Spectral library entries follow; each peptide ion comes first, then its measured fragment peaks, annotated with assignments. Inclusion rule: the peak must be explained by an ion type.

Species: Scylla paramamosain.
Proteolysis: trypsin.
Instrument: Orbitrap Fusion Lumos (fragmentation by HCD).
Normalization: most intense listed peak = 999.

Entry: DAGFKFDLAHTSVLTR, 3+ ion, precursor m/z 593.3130
110.0715 999 immonium H
120.0810 567 immonium F
158.0925 98 y1-NH3
159.0766 346 a2
169.0610 113 b2-H2O
175.1191 273 y1
187.0715 274 b2
187.1077 40 int SV
201.1235 71 int DL-CO
209.1036 93 int AH
215.1392 54 int LT
221.1036 66 int HT-H2O
226.0825 75 b3-H2O
229.1188 34 int DL
235.1080 43 int FD-CO
239.1140 84 int HT
244.0931 214 b3
259.1403 148 y2-NH3
263.1032 110 int FD
270.1453 97 int TSV-H2O
276.1701 72 y2
288.1559 49 int TSV
372.2246 76 y3-NH3
376.1871 53 int FDL
389.2513 64 y3
391.1971 61 int KFD
398.2278 117 y7-H2O++
488.3189 68 y4
575.3513 302 y5
648.3133 36 b6-H2O
658.3889 58 y6-H2O
666.3244 51 b6
676.3991 497 y6
781.3525 71 b7
795.4474 87 y7-H2O
813.4584 196 y7
866.4861 42 y8-H2O
884.4960 116 y8
997.5801 67 y9
1112.6077 60 y10
1259.6764 55 y11
Conf.: 99%

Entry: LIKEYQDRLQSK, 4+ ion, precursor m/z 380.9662
101.0711 76 immonium Q
101.1075 28 immonium K
102.0551 48 immonium E
112.0870 69 immonium R-NH3
129.1024 999 y1-H2O
130.0864 158 y1-NH3
136.0758 470 immonium Y
147.1130 120 y1
199.1806 65 a2
216.1345 35 y2-H2O
234.1449 93 y2
344.1931 34 y3-H2O
345.1771 71 y3-NH3
385.2206 25 int DRL
400.1942 28 int QDR
485.2843 39 int RLQS
513.2775 46 int QDRL
563.2565 47 int YQDR
614.3615 34 y5-NH3
631.3890 60 y5
729.3951 27 y6-NH3
746.4211 45 y6
857.4481 61 y7-NH3
874.4736 85 y7
1037.5391 62 y8
1166.5781 35 y9
Conf.: 99%